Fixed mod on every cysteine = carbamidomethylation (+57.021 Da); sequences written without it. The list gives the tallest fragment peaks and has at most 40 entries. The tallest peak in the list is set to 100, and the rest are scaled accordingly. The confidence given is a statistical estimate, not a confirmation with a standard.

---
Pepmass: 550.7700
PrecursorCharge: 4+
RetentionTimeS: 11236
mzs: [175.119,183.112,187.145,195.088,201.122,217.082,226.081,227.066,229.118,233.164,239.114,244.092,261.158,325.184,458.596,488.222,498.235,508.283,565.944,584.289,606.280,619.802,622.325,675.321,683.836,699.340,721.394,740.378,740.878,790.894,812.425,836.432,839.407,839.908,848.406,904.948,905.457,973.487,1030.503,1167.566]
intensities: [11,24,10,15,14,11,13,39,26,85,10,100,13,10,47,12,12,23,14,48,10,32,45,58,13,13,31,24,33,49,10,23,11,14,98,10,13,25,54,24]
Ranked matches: {"DQFLDTLQAHGHDVNSFVR picked at isotope +1": "90%"}
Calculated monoisotopic mass: 2198.0505 Da; Intensity explained: 86%; Bond coverage: 15 of 18; Precursor neutral mass: 2199.051 Da (M+1 peak); Order not fixed by the main ion series: D1-Q2, S16-V18
Annotated peaks: 175.119 y1 | 195.088 int(HG) | 201.122 int(LD-28) | 217.082 int(DT) | 226.081 b2-18 | 227.066 b2-17 | 229.118 int(LD) | 233.164 int(FL-28) | 244.092 b2 | 261.158 int(FL) | 508.283 y4 | 565.944 y15^3 | 584.289 y10^2 | 619.802 y11^2 | 622.325 y5 | 675.321 y12-17^2 | 683.836 y12^2 | 721.394 y6 | 740.378 y13^2 | 740.878 y13^2 13C | 790.894 y14^2 | 836.432 y7 | 839.407 y15-18^2 | 839.908 y15-17^2 | 848.406 y15^2 | 904.948 y16^2 | 905.457 y16^2 13C | 973.487 y8 | 1030.503 y9 | 1167.566 y10

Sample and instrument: The sample analysed here came from Homo sapiens. Sample details: strain: U2OS; material: whole cell lysate; method: SILAC (light vs heavy arginine), Q Exactive Top10 DDA. enzyme=trypsin. MS/MS fragmentation: HCD.